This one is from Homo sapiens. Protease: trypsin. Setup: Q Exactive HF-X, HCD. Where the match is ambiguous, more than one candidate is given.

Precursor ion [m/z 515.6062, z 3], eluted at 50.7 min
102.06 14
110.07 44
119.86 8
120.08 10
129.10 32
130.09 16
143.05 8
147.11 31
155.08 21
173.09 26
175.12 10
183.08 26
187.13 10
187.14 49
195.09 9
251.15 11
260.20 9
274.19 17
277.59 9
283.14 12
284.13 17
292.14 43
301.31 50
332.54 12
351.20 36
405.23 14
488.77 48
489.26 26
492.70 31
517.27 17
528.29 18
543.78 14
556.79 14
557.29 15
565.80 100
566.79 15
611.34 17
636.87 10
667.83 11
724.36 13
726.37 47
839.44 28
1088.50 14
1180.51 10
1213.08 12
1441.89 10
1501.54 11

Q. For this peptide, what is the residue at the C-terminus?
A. It is lysine (K).

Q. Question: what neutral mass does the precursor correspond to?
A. 1543.797 Da, i.e. (m/z − 1.00728) × 3.

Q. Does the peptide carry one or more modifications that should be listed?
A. Yes, specifically deamidation on N9.

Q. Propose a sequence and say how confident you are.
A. EATIPGHLN[Deamidated]SYTIK 99%

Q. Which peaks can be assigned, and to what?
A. y1 +K at 147.11; y2 +I at 260.20; y5 +SYT at 611.34; y6 +N[Deamidated] at 726.37; y7 +L at 839.44; y8++ +H at 488.77; y9++ +G at 517.27; y10++ +P at 565.80; y1-H2O at 129.10; y1-NH3 at 130.09; y10-H2O++ at 556.79; b2-H2O at 183.08; b3-H2O at 284.13; a1 at 102.06; a2 at 173.09; int PG at 155.08; int GH at 195.09; int HL at 251.15; int PGH at 292.14; int IPGH at 405.23; imm(H) at 110.07; y10-H2O++ iso1 at 557.29